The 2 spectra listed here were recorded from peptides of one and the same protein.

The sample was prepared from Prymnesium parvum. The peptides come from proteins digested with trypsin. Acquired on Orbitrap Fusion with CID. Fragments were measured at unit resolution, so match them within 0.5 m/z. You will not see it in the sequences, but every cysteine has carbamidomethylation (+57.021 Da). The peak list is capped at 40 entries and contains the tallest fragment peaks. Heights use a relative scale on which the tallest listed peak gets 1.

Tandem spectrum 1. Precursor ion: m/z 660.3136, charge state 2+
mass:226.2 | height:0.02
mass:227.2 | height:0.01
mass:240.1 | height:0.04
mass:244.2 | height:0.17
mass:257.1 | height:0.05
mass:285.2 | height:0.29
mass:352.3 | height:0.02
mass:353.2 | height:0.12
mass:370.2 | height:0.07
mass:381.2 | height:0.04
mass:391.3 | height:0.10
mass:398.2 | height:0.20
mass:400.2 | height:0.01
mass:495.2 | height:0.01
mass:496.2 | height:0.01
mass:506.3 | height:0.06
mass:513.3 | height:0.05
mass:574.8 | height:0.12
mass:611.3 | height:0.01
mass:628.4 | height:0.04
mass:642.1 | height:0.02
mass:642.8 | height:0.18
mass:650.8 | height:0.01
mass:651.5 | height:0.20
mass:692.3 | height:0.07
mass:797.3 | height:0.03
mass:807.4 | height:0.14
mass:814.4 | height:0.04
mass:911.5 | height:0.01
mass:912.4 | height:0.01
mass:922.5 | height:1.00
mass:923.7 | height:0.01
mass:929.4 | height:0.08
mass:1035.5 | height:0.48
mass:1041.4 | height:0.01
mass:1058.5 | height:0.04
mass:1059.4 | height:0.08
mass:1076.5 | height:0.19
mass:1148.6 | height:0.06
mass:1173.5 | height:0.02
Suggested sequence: GNLIDDWDFPK
Estimated probability: 0.99
Annotated peaks: 922.5 -> y7 | 1035.5 -> y8 | 285.2 -> b3 | 651.5 -> prec-H2O++ | 398.2 -> b4 | 1076.5 -> b9 | 244.2 -> y2 | 807.4 -> y6 | 574.8 -> y9++ | 391.3 -> y3 | 929.4 -> b8 | 1059.4 -> b9-NH3 | 692.3 -> y5 | 370.2 -> a4 | 1148.6 -> y9 | 506.3 -> y4 | 257.1 -> a3 | 513.3 -> b5 | 381.2 -> b4-NH3 | 628.4 -> b6 | 814.4 -> b7 | 1058.5 -> b9-H2O | 797.3 -> b7-NH3 | 226.2 -> y2-H2O | 911.5 -> b8-H2O | 611.3 -> b6-NH3

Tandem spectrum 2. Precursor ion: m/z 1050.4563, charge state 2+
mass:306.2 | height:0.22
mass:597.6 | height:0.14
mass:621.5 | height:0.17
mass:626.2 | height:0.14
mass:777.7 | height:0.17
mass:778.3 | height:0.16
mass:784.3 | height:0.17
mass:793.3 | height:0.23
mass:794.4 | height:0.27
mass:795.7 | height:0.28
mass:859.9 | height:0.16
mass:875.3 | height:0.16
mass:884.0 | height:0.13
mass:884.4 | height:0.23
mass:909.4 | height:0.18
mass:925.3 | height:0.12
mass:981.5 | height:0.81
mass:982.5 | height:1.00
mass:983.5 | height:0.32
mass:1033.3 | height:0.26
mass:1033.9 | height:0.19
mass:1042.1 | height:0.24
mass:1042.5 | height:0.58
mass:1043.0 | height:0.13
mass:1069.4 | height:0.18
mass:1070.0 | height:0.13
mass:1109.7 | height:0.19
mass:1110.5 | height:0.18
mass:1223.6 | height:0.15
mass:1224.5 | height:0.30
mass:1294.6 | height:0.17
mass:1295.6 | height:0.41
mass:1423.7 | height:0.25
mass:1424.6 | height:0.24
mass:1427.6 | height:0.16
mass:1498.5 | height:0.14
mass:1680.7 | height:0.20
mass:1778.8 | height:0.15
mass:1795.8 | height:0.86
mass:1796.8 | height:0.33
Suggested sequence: WFVDEEANKGMATAEDMR
Estimated probability: 0.99
Annotated peaks: 981.5 -> y9 | 1423.7 -> y13 | 1424.6 -> y13 isotope | 793.3 -> y7 | 306.2 -> y2 or a2 | 1109.7 -> y10 | 1294.6 -> y12 | 621.5 -> y5 | 778.3 -> a6 | 1223.6 -> y11 | 884.0 -> y16++

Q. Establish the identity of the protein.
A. Calreticulin (AB1Y20_008697, A0AB34IS83).

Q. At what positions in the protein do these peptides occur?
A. WFVDEEANKGMATAEDMR (52-69), GNLIDDWDFPK (196-206).

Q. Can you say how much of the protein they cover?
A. Residue count: 29 covered of 391 total (7%).